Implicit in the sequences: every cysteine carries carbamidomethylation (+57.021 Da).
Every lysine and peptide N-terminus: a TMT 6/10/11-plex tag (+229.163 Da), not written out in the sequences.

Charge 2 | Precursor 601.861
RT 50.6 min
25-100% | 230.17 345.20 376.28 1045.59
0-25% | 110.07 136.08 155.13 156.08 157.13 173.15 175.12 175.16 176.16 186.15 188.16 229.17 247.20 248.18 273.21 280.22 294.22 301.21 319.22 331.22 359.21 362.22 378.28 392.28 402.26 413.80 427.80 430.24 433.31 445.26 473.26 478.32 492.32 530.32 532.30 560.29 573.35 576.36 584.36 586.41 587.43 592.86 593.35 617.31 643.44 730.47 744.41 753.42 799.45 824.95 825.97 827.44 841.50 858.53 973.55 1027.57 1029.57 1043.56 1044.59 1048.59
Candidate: DQSGPIK - highly likely, 95%
Mods: only the fixed ones | Molecular formula: C47[13C]8H93N11[15N]2O16 | Calculated monoisotopic mass: 1201.7072 Da | From protein: Mucin 5AC, oligomeric mucus/gel-forming (A0A9L0SP35) | Protein positions: 371-377 | Organism: Equus caballus | Order not fixed by the main ion series: P5-I6
Assigned peaks: 230.17 -> cleaved tag | 345.20 -> b1 | 376.28 -> y1 | 445.26 -> a2 | 473.26 -> b2 | 532.30 -> a3 | 560.29 -> b3 | 586.41 -> y3 | 592.86 -> precursor-H2O++ | 593.35 -> precursor-NH3++ | 617.31 -> b4 | 643.44 -> y4 | 730.47 -> y5 | 799.45 -> a6 | 827.44 -> b6 | 841.50 -> y6-NH3 | 858.53 -> y6

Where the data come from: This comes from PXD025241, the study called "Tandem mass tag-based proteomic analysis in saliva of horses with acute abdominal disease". The sample was prepared from Equus caballus. The sample: material: saliva; mixed conditions: acute abdominal disease and healthy horses with pooled internal standard. Digestion was done with trypsin. Acquisition instrument: Q Exactive Plus.